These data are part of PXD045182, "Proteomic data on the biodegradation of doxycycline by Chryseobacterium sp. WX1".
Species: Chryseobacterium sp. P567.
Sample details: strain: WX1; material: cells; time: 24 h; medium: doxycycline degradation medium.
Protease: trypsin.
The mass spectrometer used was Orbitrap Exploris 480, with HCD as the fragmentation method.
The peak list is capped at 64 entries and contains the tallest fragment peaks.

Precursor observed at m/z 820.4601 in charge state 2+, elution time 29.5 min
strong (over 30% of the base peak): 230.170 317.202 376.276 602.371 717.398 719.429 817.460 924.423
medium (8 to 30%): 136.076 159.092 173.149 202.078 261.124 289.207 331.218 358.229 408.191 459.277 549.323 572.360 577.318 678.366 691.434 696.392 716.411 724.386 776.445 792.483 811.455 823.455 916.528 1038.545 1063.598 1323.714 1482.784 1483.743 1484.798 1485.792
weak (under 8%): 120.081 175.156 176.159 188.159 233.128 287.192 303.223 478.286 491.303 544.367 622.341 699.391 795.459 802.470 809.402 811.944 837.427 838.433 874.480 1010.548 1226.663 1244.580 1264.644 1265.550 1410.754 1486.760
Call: [+229.1629]-SPYFVTNPEK[+229.1629]
Estimated confidence: 0.99
Could also be: n/a
Error: +2.0 ppm
Backbone bonds with an ion: 8 of 9
Observed mass: 1638.906 Da
Peptide ends: one end was not made by the enzyme
Residues whose order the peaks leave open: P8-E9
Assignments: 120.08 (imm(F)), 136.08 (imm(Y)), 230.17 (intact tag), 233.13 (internal PY-CO), 261.12 (internal PY), 289.21 (a1), 317.20 (b1), 376.28 (y1), 408.19 (internal PYF), 549.32 (a3), 577.32 (b3), 602.37 (y3), 696.39 (a4), 699.39 (y4-NH3), 716.41 (y4), 724.39 (b4), 795.46 (a5), 811.46 (parent-H2O 2+), 811.94 (parent-NH3 2+), 817.46 (y5), 823.46 (b5), 916.53 (y6), 1010.55 (a7), 1038.55 (b7), 1063.60 (y7), 1226.66 (y8), 1264.64 (b9), 1323.71 (y9)